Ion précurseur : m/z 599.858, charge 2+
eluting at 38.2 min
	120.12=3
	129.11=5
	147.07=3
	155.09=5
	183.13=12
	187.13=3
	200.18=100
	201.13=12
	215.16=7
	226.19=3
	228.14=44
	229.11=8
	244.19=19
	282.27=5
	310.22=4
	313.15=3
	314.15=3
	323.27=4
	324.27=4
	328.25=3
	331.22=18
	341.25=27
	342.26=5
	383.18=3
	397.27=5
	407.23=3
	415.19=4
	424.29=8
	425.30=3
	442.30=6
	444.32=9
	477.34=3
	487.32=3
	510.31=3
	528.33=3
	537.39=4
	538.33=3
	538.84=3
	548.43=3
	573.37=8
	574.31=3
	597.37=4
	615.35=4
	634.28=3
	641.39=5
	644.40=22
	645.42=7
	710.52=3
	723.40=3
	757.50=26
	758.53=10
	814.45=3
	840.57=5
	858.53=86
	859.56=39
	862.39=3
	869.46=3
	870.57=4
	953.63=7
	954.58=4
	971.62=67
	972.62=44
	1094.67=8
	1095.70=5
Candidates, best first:
1. NLLTLAELSPK [0.99]
Formula: C54H95N13O17 | Monoisotopic mass: 1197.6969 Da | Backbone bonds with an ion: 9 of 10 | Precursor neutral mass: 1197.701 Da | Residues the ladder does not order: N1-L2
Annotated peaks: 147.07 is y1, 244.19 is y2, 331.22 is y3, 444.32 is y4, 573.37 is y5, 644.40 is y6, 757.50 is y7, 858.53 is y8, 971.62 is y9, 228.14 is b2, 341.25 is b3, 442.30 is b4, 129.11 is y1-H2O, 226.19 is y2-H2O, 953.63 is y9-H2O, 323.27 is b3-H2O, 424.29 is b4-H2O, 537.39 is b5-H2O, 200.18 is a2, 574.31 is y5 isotope, 645.42 is y6 isotope, 758.53 is y7 isotope, 859.56 is y8 isotope, 972.62 is y9 isotope

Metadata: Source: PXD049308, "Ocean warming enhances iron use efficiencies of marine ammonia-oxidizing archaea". The origin of the sample is Nitrosopumilus maritimus SCM1. The proteins had been digested by trypsin. Analysis was carried out on Orbitrap Fusion. MS2 resolution: low (0.5 m/z tolerance).